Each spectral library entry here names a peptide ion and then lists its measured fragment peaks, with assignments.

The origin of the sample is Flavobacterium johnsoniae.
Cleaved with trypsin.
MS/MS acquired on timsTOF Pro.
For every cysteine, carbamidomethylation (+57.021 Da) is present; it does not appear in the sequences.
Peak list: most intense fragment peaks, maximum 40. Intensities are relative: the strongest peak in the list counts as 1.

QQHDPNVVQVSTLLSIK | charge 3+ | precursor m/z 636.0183
260.1930   0.096 <y2+>
381.1770   0.097
410.1990   0.376 <b7++>
429.2030   0.175
437.2130   0.084
451.2130   0.168 <b8-NH3++>
460.3080   0.099 <y4+>
474.7280   0.118
486.2950   0.098 <y9-NH3++>
491.2030   0.213 <b4-H2O+>
492.1910   0.477 <b4-NH3+>
509.2030   0.159 <b4+>
523.7560   0.359 <b9++>
555.7740   0.199
563.2500   0.132
573.3950   0.184 <y5+>
596.9390   0.087
649.7930   0.129
674.4410   0.204 <y6+>
703.2830   0.329 <b6-NH3+>
720.3120   0.965 <b6+>
761.4750   0.714 <y7+>
774.3680   0.271
791.3890   0.224
802.3420   0.670 <b7-NH3+>
819.3750   0.995 <b7+>
848.4180   0.083
860.5500   0.656 <y8+>
901.4160   0.219 <b8-NH3+>
918.4430   0.679 <b8+>
921.4640   0.114
971.5800   0.259 <y9-NH3+>
988.6040   1.000 <y9+>
1028.4830   0.139 <b9-H2O+>
1046.5100   0.085 <b9+>
1051.9250   0.112
1087.6630   0.090 <y10+>
1088.6660   0.094 <y10+ 13C>
1195.7180   0.098
3085.1799   0.097
Match confidence: firm, 99%

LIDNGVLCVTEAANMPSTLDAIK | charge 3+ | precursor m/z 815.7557
465.5490   0.042
560.2540   0.057
595.3120   0.077 <b6-NH3+>
612.3360   0.234 <b6+>
644.3230   0.041
694.3400   0.089
708.3750   0.051
725.4180   0.068 <b7+>
727.8680   0.049
801.3840   0.116
844.4810   1.000 <y8+>
860.9180   0.041 <y16++>
869.4170   0.051
871.5360   0.045
885.4530   0.077 <b8+>
958.6030   0.049
975.5150   0.095 <y9+>
984.5160   0.065 <b9+>
990.4470   0.079
1085.5530   0.044 <b10+>
1089.5590   0.103 <y10+>
1092.5820   0.041
1099.5720   0.042
1101.5070   0.048 <y21-NH3++>
1145.5150   0.045
1161.5959   0.056
1169.6140   0.053
1196.5909   0.213 <b11-H2O+>
1214.6130   0.100 <b11+>
1274.5880   0.072
1285.6440   0.110 <b12+>
1356.6920   0.173 <b13+>
1357.6541   0.053
1832.8970   0.057
1942.0229   0.130
1977.9750   0.046
2070.0850   0.128
2219.0569   0.105 <y21+>
2427.2539   0.067
2650.3611   0.051
Match confidence: firm, 99%